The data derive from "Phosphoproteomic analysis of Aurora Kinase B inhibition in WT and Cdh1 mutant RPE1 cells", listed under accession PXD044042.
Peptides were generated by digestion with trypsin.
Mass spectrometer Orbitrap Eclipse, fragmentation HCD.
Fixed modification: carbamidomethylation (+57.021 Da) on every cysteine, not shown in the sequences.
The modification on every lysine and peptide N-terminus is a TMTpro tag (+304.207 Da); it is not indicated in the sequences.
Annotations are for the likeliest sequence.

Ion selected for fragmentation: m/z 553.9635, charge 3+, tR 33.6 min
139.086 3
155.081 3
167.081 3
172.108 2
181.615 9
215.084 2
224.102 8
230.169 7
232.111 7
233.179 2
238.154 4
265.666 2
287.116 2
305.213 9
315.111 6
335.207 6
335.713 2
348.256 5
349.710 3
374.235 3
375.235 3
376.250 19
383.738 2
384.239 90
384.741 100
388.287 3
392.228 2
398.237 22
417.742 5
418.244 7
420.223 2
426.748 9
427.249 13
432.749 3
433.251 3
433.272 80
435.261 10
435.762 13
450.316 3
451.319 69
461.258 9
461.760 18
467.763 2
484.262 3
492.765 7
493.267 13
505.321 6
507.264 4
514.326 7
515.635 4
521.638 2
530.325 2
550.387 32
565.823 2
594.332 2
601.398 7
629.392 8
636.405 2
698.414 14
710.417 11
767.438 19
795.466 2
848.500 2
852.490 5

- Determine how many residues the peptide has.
  10 residues in total.

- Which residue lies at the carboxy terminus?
  Lysine, written K.

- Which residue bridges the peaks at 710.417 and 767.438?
  The separation is 57.021, consistent with glycine (G) at residue mass 57.021.

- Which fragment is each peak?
  451.319 (y(1) +K); 550.387 (y(2) +V); 710.417 (y(3) +C); 767.438 (y(4) +G); 432.749 (y(5)++ +P); 376.250 (b(1) +A); 433.272 (b(2) +G); 530.325 (b(3) +P); 629.392 (b(4) +V); 698.414 (b(5)-H3PO4); 795.466 (b(6)-H3PO4); 852.490 (b(7)-H3PO4); 348.256 (a(1)); 601.398 (a(4)); 315.111 (internal PGC); 305.213 (cleaved tag); 433.251 (y(5)++ M+1)

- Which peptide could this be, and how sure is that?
  AGPVS[+79.9663]PGCVK 99%

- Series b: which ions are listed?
  b1, b2, b3 and b4.

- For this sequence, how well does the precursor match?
  m/z (calc) = 553.9644; error = -1.5 ppm.

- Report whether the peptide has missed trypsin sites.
  Missed cleavages: none.